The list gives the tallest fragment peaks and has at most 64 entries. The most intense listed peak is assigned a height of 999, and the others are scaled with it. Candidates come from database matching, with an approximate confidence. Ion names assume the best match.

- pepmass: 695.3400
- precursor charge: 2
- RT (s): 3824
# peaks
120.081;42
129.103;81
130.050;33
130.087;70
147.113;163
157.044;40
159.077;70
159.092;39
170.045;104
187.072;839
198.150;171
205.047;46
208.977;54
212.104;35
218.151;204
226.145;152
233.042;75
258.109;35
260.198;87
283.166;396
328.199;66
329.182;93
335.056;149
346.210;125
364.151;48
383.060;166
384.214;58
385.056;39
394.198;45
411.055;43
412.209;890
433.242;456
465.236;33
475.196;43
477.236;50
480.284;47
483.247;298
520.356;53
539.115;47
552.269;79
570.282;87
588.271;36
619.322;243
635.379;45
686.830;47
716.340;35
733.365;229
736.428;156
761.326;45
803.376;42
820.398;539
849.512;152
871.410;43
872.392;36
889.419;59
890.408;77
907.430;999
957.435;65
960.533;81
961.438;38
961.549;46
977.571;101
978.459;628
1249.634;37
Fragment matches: y1-H2O (129.103), y1-NH3 (130.087), y1 (147.113), internal-GQ[+0.9840]A (258.109), y2 (260.198), b5-H2O (465.236), b5 (483.247), b6-H2O (552.269), b6 (570.282), y6 (619.322), precursor-NH3^2 (686.830), y7-NH3 (716.340), y7 (733.365), y8-NH3 (803.376), y8 (820.398), y9-H2O (889.419), y9-NH3 (890.408), y9 (907.430), y10-NH3 (961.438), y10 (978.459)
Proposed peptide: PKGQ[+0.9840]ASSNGC[+57.0215]AALK (confidence 0.90)
Precursor mass error: -4.6 ppm
Backbone bonds with an ion: 7 of 13
Measured neutral mass: 1388.665 Da

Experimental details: organism=Homo sapiens. Fragmentation = HCD.